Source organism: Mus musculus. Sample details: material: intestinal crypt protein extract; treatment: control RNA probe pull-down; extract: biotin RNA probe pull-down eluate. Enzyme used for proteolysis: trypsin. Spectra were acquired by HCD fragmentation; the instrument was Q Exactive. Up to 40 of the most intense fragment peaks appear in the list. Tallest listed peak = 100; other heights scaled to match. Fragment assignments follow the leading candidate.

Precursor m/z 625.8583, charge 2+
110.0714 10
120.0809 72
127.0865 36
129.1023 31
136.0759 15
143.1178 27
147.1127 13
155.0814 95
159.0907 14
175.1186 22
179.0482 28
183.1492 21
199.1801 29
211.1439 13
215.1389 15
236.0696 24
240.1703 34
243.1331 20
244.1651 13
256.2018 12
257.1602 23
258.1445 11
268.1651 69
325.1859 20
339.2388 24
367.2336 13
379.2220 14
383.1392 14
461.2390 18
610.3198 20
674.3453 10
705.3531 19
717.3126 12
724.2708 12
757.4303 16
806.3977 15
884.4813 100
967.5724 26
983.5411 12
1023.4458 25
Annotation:
- y8, 884.4813
- b2, 155.0814
- b3, 268.1651
- a2, 127.0865
- a3, 240.1703
- y1-H2O, 129.1023
- a4, 339.2388
- y2-H2O, 257.1602
- internal PI-CO, 183.1492
- internal PLN, 325.1859
- internal PLNVAD, 610.3198
- y4, 461.2390
- y1, 147.1127
- b4, 367.2336
- internal PI, 211.1439
- y2-NH3, 258.1445
- y6, 674.3453
Top candidate: GPIVPLNVADQK 0.99
Modifications: none
Theoretical neutral mass: 1249.7030 Da
Error: -0.8 ppm
Intensity explained: 54%
Bonds covered: 6 of 11
Source protein: Solute carrier family 12 member 2 (Slc12a2, P55012)
Location: 989-1000
Species: Mus musculus